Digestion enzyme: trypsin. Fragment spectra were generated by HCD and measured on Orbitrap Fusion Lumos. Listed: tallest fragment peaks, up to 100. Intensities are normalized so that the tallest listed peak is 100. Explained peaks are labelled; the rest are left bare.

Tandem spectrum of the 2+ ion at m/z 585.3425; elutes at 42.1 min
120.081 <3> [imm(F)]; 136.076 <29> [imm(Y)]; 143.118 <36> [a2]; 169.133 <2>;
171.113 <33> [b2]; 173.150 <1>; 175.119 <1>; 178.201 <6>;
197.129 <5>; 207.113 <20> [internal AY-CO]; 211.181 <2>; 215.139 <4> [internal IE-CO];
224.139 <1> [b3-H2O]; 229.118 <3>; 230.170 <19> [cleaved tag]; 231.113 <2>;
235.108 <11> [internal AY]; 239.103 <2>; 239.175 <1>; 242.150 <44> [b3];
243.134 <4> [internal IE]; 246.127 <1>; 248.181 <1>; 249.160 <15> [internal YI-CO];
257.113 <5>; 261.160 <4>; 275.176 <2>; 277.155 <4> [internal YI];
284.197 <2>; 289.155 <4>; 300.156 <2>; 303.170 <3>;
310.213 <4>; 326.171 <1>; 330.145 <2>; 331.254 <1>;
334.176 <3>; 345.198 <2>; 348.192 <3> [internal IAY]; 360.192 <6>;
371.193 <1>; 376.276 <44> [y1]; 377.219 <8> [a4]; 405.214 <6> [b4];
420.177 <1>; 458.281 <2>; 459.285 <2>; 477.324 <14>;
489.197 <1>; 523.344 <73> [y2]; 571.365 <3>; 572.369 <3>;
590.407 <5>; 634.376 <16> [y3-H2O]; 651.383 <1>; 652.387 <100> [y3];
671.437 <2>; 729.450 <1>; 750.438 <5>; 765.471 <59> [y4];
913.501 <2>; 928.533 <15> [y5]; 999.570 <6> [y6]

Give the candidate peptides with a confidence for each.
GIAYIEFK[+229.1629]
Confidence in the match: 99%

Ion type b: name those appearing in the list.
b2, b3 and b4.

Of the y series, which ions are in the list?
y1, y2, y3, y4, y5 and y6.

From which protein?
Nucleolin (Ncl, P09405), residues 432 to 439.